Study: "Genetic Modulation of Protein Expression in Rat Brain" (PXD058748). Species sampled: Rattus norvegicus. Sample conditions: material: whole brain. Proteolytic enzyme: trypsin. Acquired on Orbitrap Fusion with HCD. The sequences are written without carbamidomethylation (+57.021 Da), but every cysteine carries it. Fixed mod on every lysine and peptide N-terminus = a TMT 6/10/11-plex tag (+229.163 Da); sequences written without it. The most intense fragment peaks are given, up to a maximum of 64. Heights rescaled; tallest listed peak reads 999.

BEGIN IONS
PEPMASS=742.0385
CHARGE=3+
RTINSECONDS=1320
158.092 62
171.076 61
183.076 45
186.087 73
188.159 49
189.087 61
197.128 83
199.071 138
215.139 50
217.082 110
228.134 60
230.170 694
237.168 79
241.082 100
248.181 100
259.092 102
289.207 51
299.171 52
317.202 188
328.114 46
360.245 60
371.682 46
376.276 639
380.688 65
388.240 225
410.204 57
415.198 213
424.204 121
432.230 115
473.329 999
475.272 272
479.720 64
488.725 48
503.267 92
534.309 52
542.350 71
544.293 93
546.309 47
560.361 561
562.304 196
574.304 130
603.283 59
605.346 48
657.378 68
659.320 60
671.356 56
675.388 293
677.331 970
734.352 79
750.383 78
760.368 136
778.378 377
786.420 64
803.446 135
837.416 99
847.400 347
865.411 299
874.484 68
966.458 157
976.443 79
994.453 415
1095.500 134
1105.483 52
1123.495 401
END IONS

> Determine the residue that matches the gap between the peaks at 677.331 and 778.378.
The peaks are 101.047 apart, matching threonine (T) with residue mass 101.048.

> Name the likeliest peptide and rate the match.
SASSDTSEELNAQDSPK [0.99]

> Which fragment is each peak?
158.092 internal NA-CO, 171.076 internal TS-H2O, 186.087 internal NA, 189.087 internal TS, 199.071 internal DT-H2O, 217.082 internal DT, 228.134 internal LN, 230.170 cleaved tag, 237.168 y2++, 241.082 internal EE-H2O, 259.092 internal EE, 289.207 a1, 299.171 internal LNA, 317.202 b1, 360.245 a2, 376.276 y1, 388.240 b2, 473.329 y2, 475.272 b3, 534.309 a4, 542.350 y3-H2O, 544.293 b4-H2O, 560.361 y3, 562.304 b4, 657.378 y4-H2O, 659.320 b5-H2O, 675.388 y4, 677.331 b5, 750.383 a6, 760.368 b6-H2O, 778.378 b6, 786.420 y5-NH3, 803.446 y5, 837.416 a7, 847.400 b7-H2O, 865.411 b7, 874.484 y6, 966.458 a8, 976.443 b8-H2O, 994.453 b8, 1095.500 a9, 1105.483 b9-H2O, 1123.495 b9

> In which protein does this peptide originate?
Na(+)/H(+) exchange regulatory cofactor NHE-RF1 (Nherf1, Q9JJ19), residues 285 to 301.

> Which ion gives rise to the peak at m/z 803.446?
The ion y5 gives the peak at m/z 803.446; it corresponds to the last 5 residues (QDSPK), charge 1+.

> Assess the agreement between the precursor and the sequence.
The m/z calculates to 742.0376, so the error is +1.3 ppm.